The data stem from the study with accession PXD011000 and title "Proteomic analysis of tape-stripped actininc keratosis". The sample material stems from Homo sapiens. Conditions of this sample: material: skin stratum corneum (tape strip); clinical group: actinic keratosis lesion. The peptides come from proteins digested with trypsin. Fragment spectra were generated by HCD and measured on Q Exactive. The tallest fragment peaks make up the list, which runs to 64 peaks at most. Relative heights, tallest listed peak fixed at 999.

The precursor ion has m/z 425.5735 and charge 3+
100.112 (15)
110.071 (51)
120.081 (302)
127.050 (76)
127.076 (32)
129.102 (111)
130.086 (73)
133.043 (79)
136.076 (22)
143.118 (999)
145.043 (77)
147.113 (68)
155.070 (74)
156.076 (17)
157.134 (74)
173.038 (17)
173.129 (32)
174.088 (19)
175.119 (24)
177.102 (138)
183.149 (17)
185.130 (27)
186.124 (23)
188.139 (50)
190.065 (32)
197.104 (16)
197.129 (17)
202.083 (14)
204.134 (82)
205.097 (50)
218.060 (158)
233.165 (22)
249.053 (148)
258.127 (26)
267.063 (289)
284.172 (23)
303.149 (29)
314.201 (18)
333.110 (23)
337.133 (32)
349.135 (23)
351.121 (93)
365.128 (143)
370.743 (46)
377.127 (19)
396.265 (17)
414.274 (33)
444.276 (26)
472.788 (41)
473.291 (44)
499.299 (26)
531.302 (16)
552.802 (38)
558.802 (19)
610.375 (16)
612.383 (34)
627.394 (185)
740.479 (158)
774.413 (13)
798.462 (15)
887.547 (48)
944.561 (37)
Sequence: (+57.02)-IC(+57.02)GFLGRPLGK
Match confidence: very likely
Modifications: carbamidomethylation on the N-terminus and carbamidomethylation on C2
Monoisotopic mass: 1273.6965 Da
Backbone bonds with an ion: 8 of 10
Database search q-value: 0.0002
Protein: Sulfotransferase 2B1 (SULT2B1, O00204)
Observed mass: 1273.699 Da
Residues the ladder does not order: G6-R7, P8-L9
Fragment matches: 143.118 -> a1+ | 120.081 -> immonium F | 627.394 -> y6+ | 740.479 -> y7+ | 218.060 -> internal C(+57.02)G | 365.128 -> internal C(+57.02)GF | 177.102 -> internal GF-CO | 129.102 -> y1-H2O+ | 204.134 -> y2+ | 133.043 -> immonium C(cam) | 130.086 -> y1-NH3+ | 147.113 -> y1+ | 205.097 -> internal GF | 887.547 -> y8+ | 370.743 -> y7++ | 473.291 -> y9++ iso1 | 472.788 -> y9++ | 552.802 -> y10++ | 944.561 -> y9+ | 414.274 -> y4+ | 190.065 -> internal C(+57.02)G-CO | 303.149 -> a2+ | 444.276 -> y8++ | 186.124 -> y2-H2O+ | 314.201 -> y6++